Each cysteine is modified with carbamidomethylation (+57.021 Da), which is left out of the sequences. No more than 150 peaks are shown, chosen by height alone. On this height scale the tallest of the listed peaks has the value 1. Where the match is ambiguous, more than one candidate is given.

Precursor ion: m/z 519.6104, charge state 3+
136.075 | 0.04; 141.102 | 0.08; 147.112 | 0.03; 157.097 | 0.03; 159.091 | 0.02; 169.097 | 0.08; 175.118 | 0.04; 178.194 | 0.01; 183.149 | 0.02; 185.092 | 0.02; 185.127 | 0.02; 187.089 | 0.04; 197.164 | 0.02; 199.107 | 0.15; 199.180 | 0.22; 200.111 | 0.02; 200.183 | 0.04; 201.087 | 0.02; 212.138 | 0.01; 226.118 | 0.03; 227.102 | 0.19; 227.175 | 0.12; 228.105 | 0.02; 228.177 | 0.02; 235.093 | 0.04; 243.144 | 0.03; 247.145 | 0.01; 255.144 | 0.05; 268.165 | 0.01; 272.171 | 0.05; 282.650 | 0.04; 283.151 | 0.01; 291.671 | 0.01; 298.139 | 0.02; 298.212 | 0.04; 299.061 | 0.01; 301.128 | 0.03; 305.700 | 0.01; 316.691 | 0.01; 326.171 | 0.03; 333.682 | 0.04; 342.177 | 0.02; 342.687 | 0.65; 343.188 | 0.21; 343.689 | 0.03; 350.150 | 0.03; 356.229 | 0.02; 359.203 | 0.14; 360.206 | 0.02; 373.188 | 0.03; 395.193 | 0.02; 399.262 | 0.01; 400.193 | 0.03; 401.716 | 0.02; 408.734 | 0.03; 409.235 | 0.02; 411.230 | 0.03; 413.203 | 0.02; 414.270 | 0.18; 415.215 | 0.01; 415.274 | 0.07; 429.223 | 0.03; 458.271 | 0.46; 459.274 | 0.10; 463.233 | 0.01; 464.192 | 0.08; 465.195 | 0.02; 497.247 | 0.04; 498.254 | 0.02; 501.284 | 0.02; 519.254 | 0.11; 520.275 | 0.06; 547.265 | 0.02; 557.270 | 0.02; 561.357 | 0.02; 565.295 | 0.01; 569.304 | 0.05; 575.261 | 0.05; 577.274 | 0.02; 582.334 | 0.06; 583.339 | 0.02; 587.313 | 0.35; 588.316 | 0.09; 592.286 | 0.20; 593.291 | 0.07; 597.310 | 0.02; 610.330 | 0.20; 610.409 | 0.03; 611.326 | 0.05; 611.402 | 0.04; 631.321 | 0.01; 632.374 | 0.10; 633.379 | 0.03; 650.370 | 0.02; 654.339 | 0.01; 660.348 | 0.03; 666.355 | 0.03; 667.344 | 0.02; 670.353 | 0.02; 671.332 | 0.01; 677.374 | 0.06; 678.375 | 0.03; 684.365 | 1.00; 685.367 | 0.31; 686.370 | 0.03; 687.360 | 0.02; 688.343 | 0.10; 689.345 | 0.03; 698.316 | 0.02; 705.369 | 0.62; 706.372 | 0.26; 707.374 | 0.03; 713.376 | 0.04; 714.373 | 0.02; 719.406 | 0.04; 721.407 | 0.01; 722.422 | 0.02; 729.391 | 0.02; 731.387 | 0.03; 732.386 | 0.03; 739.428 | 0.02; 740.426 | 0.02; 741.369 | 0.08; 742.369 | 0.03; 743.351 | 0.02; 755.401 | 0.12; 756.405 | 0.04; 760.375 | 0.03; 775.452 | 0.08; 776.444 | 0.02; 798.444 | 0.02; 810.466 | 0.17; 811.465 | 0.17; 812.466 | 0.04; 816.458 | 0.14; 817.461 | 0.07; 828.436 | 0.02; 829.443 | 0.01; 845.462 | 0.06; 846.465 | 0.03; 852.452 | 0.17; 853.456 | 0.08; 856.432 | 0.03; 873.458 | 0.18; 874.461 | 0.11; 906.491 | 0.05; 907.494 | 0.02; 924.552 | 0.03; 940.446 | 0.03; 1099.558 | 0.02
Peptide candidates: {"KNWYLPAPEVSPR": "confident, 99%"}
Formula: C73H109N19O19
Intensity explained: 66%
Bond coverage: 11 of 12
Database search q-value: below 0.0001
From protein: Endoplasmic reticulum metallopeptidase 1 (ERMP1, Q7Z2K6)
Precursor neutral mass: 1555.809 Da
Fragment annotation: 175.118 -> y1; 272.171 -> y2; 359.203 -> y3; 458.271 -> y4; 587.313 -> y5; 684.365 -> y6; 342.687 -> y6 2+; 755.401 -> y7; 852.452 -> y8; 243.144 -> b2; 429.223 -> b3; 592.286 -> b4; 705.369 -> b5; 401.716 -> b6 2+; 873.458 -> b7; 1099.558 -> b9; 255.144 -> y2-NH3; 342.177 -> y3-NH3; 569.304 -> y5-H2O; 666.355 -> y6-H2O; 667.344 -> y6-NH3; 333.682 -> y6-H2O 2+; 226.118 -> b2-NH3; 575.261 -> b4-NH3; 687.360 -> b5-H2O; 688.343 -> b5-NH3; 856.432 -> b7-NH3; 677.374 -> a5; 845.462 -> a7; 141.102 -> int(PA-CO); 157.097 -> int(SP-CO); 169.097 -> int(PA); 185.092 -> int(SP); 199.107 -> int(PE-CO); 227.102 -> int(PE); 298.139 -> int(APE); 301.128 -> int(NW); 326.171 -> int(PEV); 350.150 -> int(WY); 395.193 -> int(PAPE); 413.203 -> int(PEVS); 463.233 -> int(WYL); 464.192 -> int(NWY); 577.274 -> int(NWYL); 136.075 -> Y immonium; 159.091 -> W immonium; 200.111 -> int(PE-CO) 13C; 228.105 -> int(PE) 13C; 343.188 -> y6 2+ 13C; 343.689 -> y6 2+ 13C2; 360.206 -> y3 13C; 459.274 -> y4 13C; 465.195 -> int(NWY) 13C; 588.316 -> y5 13C; 593.291 -> b4 13C; 678.375 -> a5 13C; 685.367 -> y6 13C; 686.370 -> y6 13C2; 689.345 -> b5-NH3 13C; 706.372 -> b5 13C; 707.374 -> b5 13C2; 756.405 -> y7 13C; 846.465 -> a7 13C; 853.456 -> y8 13C; 874.461 -> b7 13C
Likely also present: LLAEPVPGIK, charge 2, m/z 518.82; its peaks: 147.112 -> y1; 227.175 -> b2; 298.212 -> b3; 414.270 -> y4; 739.428 -> y7; 810.466 -> y8

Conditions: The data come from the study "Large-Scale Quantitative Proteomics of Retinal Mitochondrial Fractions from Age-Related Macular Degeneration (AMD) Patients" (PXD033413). Organism: Homo sapiens. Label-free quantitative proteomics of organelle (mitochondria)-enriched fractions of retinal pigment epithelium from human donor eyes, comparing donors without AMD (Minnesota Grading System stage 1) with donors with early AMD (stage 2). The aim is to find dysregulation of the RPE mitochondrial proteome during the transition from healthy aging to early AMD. Conditions of this sample: material: retinal pigment epithelium, organelle-enriched fraction; clinical group: early AMD (Minnesota Grading System stage 2). Proteolytic enzyme: trypsin. MS used: Orbitrap Fusion Lumos.